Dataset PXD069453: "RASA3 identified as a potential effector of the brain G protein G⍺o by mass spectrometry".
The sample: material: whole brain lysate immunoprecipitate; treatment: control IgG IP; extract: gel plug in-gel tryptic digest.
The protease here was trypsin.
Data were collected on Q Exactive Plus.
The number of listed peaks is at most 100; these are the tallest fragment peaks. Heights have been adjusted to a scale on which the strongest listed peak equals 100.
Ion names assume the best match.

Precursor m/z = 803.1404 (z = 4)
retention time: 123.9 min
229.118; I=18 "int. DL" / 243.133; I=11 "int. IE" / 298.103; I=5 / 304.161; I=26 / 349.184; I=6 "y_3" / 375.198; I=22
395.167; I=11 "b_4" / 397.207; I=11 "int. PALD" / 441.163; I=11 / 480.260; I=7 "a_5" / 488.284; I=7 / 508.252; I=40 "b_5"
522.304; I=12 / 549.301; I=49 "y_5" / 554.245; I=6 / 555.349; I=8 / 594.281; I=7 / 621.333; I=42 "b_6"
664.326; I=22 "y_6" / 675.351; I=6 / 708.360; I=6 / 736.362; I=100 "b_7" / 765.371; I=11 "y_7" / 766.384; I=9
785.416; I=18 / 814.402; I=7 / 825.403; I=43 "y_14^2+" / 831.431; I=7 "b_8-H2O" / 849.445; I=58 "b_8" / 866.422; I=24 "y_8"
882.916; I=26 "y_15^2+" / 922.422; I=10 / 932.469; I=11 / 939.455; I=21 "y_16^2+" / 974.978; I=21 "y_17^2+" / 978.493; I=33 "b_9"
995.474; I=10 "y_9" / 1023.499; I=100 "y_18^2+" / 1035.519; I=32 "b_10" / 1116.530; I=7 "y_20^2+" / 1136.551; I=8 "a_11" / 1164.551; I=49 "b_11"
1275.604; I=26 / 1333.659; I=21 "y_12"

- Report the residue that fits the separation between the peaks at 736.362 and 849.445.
  The separation is 113.083, consistent with leucine or isoleucine (L/I) at residue mass 113.084.

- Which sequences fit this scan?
  #1 AAHDLLDIEGEPALDC(cam)RPIQETTDSISSR (near certain, 99%)

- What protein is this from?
  Microtubule-actin cross-linking factor 1, isoforms 1/2/3/4 (Macf1, Q9QXZ0), residues 4026 to 4054.

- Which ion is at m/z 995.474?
  The signal at m/z 995.474 is annotated y_9: the last 9 residues (ETTDSISSR), charge 1+.

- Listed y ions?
  y3, y5, y6, y7, y8, y9, y12, y14, y15, y16, y17, y18 and y20.

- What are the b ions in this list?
  b4, b5, b6, b7, b8, b9, b10 and b11.